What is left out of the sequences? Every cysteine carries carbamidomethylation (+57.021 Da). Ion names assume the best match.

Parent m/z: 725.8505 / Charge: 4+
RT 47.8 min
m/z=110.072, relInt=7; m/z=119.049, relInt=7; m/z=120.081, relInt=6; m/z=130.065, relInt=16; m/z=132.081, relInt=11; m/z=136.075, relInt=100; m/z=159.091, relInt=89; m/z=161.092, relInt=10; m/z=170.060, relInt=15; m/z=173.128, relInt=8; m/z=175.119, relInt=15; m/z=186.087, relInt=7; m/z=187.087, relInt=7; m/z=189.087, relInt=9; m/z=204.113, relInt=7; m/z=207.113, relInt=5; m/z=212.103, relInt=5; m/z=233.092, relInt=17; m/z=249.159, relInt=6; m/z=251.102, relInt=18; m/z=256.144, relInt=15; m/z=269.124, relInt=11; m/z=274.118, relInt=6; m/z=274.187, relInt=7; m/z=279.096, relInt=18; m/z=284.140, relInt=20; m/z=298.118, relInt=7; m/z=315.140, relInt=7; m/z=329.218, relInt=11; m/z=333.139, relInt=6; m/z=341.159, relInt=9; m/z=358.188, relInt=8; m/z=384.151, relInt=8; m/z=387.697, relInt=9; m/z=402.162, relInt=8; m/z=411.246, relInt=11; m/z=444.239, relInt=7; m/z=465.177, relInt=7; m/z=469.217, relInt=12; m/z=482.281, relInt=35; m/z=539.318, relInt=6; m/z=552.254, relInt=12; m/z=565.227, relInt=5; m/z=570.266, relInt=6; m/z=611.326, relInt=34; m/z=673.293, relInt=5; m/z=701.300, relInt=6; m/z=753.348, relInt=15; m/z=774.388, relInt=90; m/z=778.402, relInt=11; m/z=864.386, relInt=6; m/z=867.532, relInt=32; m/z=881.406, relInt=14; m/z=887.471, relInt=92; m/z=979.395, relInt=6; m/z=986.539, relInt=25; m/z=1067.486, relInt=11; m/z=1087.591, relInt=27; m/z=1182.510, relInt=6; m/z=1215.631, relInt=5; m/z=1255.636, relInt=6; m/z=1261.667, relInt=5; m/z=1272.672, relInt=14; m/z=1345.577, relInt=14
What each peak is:
m/z 175.119: y1
m/z 274.187: y2
m/z 411.246: y3
m/z 482.281: y4
m/z 611.326: y5
m/z 774.388: y6
m/z 387.697: y6 2+
m/z 887.471: y7
m/z 444.239: y7 2+
m/z 986.539: y8
m/z 1087.591: y9
m/z 1272.672: y11
m/z 778.402: y13 2+
m/z 279.096: b2
m/z 465.177: b3
m/z 979.395: b7
m/z 1345.577: b11
m/z 673.293: b11 2+
m/z 1255.636: y11-NH3
m/z 251.102: a2
m/z 186.087: int(GQ)
m/z 256.144: int(PW-CO)
m/z 284.140: int(PW)
m/z 341.159: int(PWG)
m/z 469.217: int(PWGQ)
m/z 570.266: int(PWGQT)
m/z 110.072: imm(H)
m/z 136.075: imm(Y)
m/z 159.091: imm(W)
Best match: YDWQDDRPPATPWGQTVIYEAHVR [high, 99%]
Calculated mass: 2899.3678 Da
Error: +1.8 ppm
Explained intensity: 69%
Bonds covered: 14 of 23
Measured neutral mass: 2899.373 Da
Residues the ladder does not order: Y1-D2, Q4-R7, P8-T11, P12-W13, G14-Q15

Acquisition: The enzyme used for digestion was trypsin. Spectra were acquired by HCD fragmentation; the instrument was Q Exactive.